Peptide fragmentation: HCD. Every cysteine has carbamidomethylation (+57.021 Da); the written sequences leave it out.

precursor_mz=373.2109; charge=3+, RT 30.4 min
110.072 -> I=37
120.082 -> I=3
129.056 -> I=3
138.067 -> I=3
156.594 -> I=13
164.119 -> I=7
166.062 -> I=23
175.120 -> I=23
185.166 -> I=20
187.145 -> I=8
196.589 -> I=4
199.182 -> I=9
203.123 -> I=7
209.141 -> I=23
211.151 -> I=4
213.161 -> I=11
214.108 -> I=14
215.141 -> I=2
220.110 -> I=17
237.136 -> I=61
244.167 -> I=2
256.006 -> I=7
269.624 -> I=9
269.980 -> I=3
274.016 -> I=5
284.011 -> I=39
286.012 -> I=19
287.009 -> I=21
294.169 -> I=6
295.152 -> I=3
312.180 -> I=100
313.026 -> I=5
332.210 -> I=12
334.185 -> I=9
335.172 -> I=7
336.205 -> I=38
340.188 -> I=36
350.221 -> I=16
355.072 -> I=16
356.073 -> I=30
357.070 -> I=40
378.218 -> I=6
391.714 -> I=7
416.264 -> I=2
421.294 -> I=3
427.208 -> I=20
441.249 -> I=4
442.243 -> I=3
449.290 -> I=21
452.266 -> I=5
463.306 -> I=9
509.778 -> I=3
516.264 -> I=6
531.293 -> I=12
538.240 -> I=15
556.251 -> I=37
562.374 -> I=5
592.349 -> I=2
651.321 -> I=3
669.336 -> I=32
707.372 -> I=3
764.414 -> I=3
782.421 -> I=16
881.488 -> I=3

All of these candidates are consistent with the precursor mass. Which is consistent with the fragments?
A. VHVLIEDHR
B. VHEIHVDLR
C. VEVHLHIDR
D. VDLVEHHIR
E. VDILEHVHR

A, sequence VHVLIEDHR.

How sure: confident
Fragment ions:
175.12: y1
312.18: y2
156.59: y2^2+
427.21: y3
214.11: y3^2+
556.25: y4
669.34: y5
335.17: y5^2+
782.42: y6
391.71: y6^2+
881.49: y7
441.25: y7^2+
509.78: y8^2+
340.19: y8^3+
237.14: b2
336.21: b3
449.29: b4
562.37: b5
294.17: y2-18
295.15: y2-17
538.24: y4-18
269.62: y4-18^2+
651.32: y5-18
764.41: y6-18
209.14: a2
421.29: a4
185.17: VL-28 internal
213.16: VL internal
350.22: HVL internal
463.31: HVLI internal
110.07: imm. H